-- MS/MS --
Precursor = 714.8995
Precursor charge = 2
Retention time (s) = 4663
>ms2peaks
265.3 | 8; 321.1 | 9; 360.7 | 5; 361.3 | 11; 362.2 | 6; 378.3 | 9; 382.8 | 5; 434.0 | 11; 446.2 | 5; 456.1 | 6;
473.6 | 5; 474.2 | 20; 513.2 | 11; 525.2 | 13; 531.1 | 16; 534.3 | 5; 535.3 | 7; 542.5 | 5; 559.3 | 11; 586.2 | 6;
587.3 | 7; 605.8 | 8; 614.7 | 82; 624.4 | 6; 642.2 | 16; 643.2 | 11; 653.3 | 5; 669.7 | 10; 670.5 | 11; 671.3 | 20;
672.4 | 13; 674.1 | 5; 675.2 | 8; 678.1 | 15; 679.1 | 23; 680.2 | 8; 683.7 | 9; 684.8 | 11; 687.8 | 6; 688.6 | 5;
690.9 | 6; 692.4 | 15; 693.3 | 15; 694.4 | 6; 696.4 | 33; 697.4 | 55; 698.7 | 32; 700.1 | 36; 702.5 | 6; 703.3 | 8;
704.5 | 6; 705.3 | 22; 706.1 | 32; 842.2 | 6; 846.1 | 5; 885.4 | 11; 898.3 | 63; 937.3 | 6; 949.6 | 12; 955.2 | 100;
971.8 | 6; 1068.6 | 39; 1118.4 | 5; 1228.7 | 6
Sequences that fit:
1. SLC(cam)LGPTLIYSAK(+6), 99%
Chemical formula: C58[13C]6H107N15O19S; Monoisotopic mass: 1427.7790 Da; Precursor error: +3.8 ppm; Backbone bonds with an ion: 8 of 12; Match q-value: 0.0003; Neutral mass: 1427.784 Da; Residues the ladder does not order: P6-T7, I9-Y10, S11-K13
Assignments: [(587.3, "y5+"), (700.1, "y6+"), (898.3, "y8+"), (955.2, "y9+"), (1068.6, "y10+"), (1228.7, "y11+"), (614.7, "y11++"), (671.3, "y12++"), (531.1, "b5+"), (842.2, "b8+"), (1118.4, "b10+"), (513.2, "b5-H2O+"), (446.2, "a4+"), (474.2, "y4+ or b4+"), (706.1, "parent-H2O++")]

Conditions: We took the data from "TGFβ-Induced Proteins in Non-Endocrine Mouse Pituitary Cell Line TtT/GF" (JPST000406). Sample organism: Mus musculus. Recorded for this sample: strain: TtT/GF; material: cultured cells; silac mix: vehicle (light) and SB431542 TGFβ receptor I inhibitor (heavy); fraction: fraction 20. The peptides come from proteins digested with trypsin. These spectra were measured on LTQ Orbitrap. Fragment m/z values are accurate only to about 0.5.